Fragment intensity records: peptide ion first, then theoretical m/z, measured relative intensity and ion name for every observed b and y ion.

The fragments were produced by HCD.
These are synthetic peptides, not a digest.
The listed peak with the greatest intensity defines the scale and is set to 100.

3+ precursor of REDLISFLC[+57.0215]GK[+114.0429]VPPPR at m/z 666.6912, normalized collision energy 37
175.119 | 23% [y1],
233.642 | 7% [y4(2+)],
272.172 | 8% [y2],
314.177 | 5% [b5(2+)],
369.224 | 17% [y3],
401.178 | 12% [b3],
466.277 | 100% [y4],
514.262 | 13% [b4],
565.346 | 23% [y5],
627.346 | 11% [b5],
714.378 | 19% [b6],
861.446 | 24% [b7],
864.505 | 20% [y7],
974.531 | 18% [b8],
1024.536 | 20% [y8],
1137.620 | 4% [y9],
1191.583 | 7% [b10]

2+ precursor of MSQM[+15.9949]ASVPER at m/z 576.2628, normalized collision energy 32
175.119 | 16% [y1],
219.080 | 13% [b2],
304.162 | 4% [y2],
347.138 | 12% [b3],
401.214 | 100% [y3],
403.197 | 4% [y7(2+)],
467.227 | 8% [y8(2+)],
494.174 | 8% [b4],
500.283 | 24% [y4],
510.743 | 5% [y9(2+)],
565.211 | 2% [b5],
587.315 | 59% [y5],
658.352 | 74% [y6],
805.387 | 47% [y7],
933.446 | 11% [y8],
1020.478 | 12% [y9]

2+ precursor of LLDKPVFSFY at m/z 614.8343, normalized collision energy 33
182.081 | 100% [y1],
227.175 | 26% [b2],
329.150 | 55% [y2],
333.713 | 1% [b6(2+)],
342.202 | 11% [b3],
416.182 | 4% [y3],
450.763 | 5% [b8(2+)],
470.297 | 8% [b4],
563.250 | 3% [y4],
567.350 | 3% [b5],
666.419 | 15% [b6],
759.371 | 19% [y6],
813.487 | 24% [b7],
887.466 | 7% [y7],
900.519 | 55% [b8],
1002.493 | 37% [y8],
1047.587 | 17% [b9],
1115.577 | 9% [y9]

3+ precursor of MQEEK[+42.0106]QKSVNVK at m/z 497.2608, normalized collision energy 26
147.113 | 5% [y1],
246.181 | 2% [y2],
260.106 | 17% [b2],
337.713 | 1% [y6(2+)],
360.224 | 2% [y3],
389.149 | 2% [b3],
459.293 | 1% [y4],
486.795 | 8% [y8(2+)],
546.325 | 7% [y5],
551.317 | 11% [y9(2+)],
615.838 | 100% [y10(2+)],
674.420 | 3% [y6],
679.867 | 53% [y11(2+)],
802.478 | 1% [y7]

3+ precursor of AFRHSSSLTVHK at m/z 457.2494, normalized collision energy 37
147.113 | 47% [y1],
192.124 | 3% [y3(2+)],
219.113 | 4% [b2],
256.640 | 37% [b4(2+)],
284.172 | 100% [y2],
300.156 | 32% [b5(2+)],
343.672 | 18% [b6(2+)],
375.214 | 64% [b3],
383.240 | 21% [y3],
387.188 | 27% [b7(2+)],
429.738 | 18% [y8(2+)],
443.730 | 12% [b8(2+)],
484.288 | 48% [y4],
494.254 | 12% [b9(2+)],
498.267 | 1% [y9(2+)],
512.273 | 52% [b4],
576.318 | 3% [y10(2+)],
597.372 | 12% [y5],
599.305 | 11% [b5],
649.852 | 2% [y11(2+)],
684.404 | 13% [y6],
686.337 | 8% [b6],
771.436 | 7% [y7],
773.369 | 20% [b7],
858.468 | 9% [y8],
886.453 | 8% [b8],
987.501 | 16% [b9],
1086.569 | 6% [b10]

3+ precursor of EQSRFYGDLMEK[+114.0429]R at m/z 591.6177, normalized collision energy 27
175.119 | 7% [y1],
258.108 | 4% [b2],
273.653 | 1% [y3(2+)],
339.174 | 21% [y4(2+)],
395.716 | 14% [y5(2+)],
406.190 | 1% [b6(2+)],
417.257 | 25% [y2],
453.229 | 5% [y6(2+)],
481.740 | 3% [y7(2+)],
492.215 | 9% [b8(2+)],
501.242 | 2% [b4],
546.299 | 84% [y3],
548.757 | 7% [b9(2+)],
648.310 | 5% [b5],
677.340 | 100% [y4],
714.856 | 4% [y10(2+)],
758.372 | 52% [y11(2+)],
790.424 | 18% [y5],
811.373 | 4% [b6],
822.402 | 6% [y12(2+)],
868.395 | 4% [b7],
905.451 | 11% [y6],
962.472 | 18% [y7],
983.422 | 43% [b8],
1096.506 | 17% [b9],
1125.536 | 1% [y8],
1227.546 | 2% [b10]

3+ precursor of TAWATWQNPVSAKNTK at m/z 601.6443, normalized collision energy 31
147.113 | 9% [y1],
173.092 | 46% [b2],
248.160 | 6% [y2],
324.687 | 3% [y6(2+)],
359.171 | 41% [b3],
362.203 | 19% [y3],
422.748 | 19% [y8(2+)],
430.208 | 18% [b4],
479.769 | 7% [y9(2+)],
490.298 | 13% [y4],
531.256 | 6% [b5],
543.799 | 13% [y10(2+)],
561.336 | 13% [y5],
636.838 | 26% [y11(2+)],
648.367 | 66% [y6],
687.362 | 46% [y12(2+)],
722.881 | 51% [y13(2+)],
747.436 | 13% [y7],
815.920 | 28% [y14(2+)],
844.489 | 100% [y8],
851.439 | 1% [y15(2+)],
958.532 | 54% [y9],
1086.590 | 16% [y10],
1272.670 | 6% [y11],
1373.717 | 1% [y12]